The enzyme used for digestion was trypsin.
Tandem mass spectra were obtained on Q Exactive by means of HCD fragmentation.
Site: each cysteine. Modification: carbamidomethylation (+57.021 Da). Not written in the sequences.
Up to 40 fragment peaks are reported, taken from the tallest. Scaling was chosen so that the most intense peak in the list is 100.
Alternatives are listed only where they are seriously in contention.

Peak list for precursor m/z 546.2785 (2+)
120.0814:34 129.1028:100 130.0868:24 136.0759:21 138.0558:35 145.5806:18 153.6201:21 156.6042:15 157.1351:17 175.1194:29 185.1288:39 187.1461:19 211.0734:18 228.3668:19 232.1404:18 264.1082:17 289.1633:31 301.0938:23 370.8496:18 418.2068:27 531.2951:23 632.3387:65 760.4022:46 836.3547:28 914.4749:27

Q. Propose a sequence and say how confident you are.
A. IAM(+15.99)QTLEGGR
P(correct): 0.99

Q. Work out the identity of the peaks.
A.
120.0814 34 ?
129.1028 100 ?
130.0868 24 ?
136.0759 21 ?
138.0558 35 ?
145.5806 18 ?
153.6201 21 ?
156.6042 15 ?
157.1351 17 a2+
175.1194 29 y1+
185.1288 39 b2+
187.1461 19 ?
211.0734 18 ?
228.3668 19 ?
232.1404 18 y2+
264.1082 17 ?
289.1633 31 y3+
301.0938 23 ?
370.8496 18 ?
418.2068 27 y4+
531.2951 23 y5+
632.3387 65 y6+
760.4022 46 y7+
836.3547 28 ?
914.4749 27 y9-CH4SO+